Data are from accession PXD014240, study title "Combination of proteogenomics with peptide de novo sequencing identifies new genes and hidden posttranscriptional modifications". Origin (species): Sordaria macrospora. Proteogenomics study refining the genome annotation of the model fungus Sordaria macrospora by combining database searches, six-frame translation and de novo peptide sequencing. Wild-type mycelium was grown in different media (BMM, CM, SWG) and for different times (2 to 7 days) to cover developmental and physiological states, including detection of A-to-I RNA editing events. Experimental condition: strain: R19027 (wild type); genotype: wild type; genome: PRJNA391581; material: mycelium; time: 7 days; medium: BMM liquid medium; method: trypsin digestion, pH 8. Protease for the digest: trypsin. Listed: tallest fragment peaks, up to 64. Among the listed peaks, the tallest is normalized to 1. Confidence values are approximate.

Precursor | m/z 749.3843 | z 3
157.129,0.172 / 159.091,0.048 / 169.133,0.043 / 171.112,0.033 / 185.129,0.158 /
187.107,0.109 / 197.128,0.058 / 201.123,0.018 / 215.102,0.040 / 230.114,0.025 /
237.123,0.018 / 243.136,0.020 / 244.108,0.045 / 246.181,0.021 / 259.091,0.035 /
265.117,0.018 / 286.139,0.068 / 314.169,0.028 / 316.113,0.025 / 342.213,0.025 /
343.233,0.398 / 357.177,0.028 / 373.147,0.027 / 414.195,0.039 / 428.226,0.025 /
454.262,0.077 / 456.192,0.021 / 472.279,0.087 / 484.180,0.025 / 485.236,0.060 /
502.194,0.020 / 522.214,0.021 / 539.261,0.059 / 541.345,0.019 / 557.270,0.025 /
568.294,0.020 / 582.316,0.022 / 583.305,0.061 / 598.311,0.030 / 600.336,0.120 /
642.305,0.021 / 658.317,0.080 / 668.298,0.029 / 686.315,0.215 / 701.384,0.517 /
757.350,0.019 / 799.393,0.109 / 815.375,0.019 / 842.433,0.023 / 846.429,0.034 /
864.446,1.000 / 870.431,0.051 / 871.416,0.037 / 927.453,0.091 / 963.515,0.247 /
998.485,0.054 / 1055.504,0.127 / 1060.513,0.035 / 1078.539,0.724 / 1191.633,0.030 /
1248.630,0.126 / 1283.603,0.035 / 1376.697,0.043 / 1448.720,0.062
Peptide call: ALEEGWIAGAGIDVYTQEPVK
Probability correct: 0.99
PTMs: none; Elemental formula: C102H156N24O33; Monoisotopic mass: 2245.1267 Da; Precursor error: +2.0 ppm; Explained intensity: 88%; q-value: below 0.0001; Measured neutral mass: 2245.131 Da; Residues the ladder does not order: A1-L2, E4-W6, V20-K21
Peak annotations:
- 159.091: Imm-W
- 169.133: int. PV-CO
- 171.112: int. GI
- 185.129: b2
- 187.107: int. DV-CO
- 197.128: int. PV
- 215.102: int. DV
- 230.114: int. TQ
- 237.123: int. YT-CO
- 244.108: int. GW
- 246.181: y2
- 259.091: int. EE
- 265.117: int. YT
- 286.139: int. GID
- 314.169: b3
- 316.113: int. EEG
- 343.233: y3
- 357.177: int. AGID
- 373.147: int. EGW
- 428.226: int. GWIA
- 454.262: y4-H2O
- 472.279: y4
- 502.194: int. EEGW
- 582.316: y5-H2O
- 583.305: y5-NH3
- 600.336: y5
- 658.317: a6
- 668.298: b6-H2O
- 686.315: b6
- 701.384: y6
- 799.393: b7
- 842.433: a8
- 846.429: y7-H2O
- 864.446: y7
- 870.431: b8
- 927.453: b9
- 963.515: y8
- 998.485: b10
- 1055.504: b11
- 1060.513: y9-H2O
- 1078.539: y9
- 1191.633: y10
- 1248.630: y11
- 1283.603: b13
- 1376.697: y13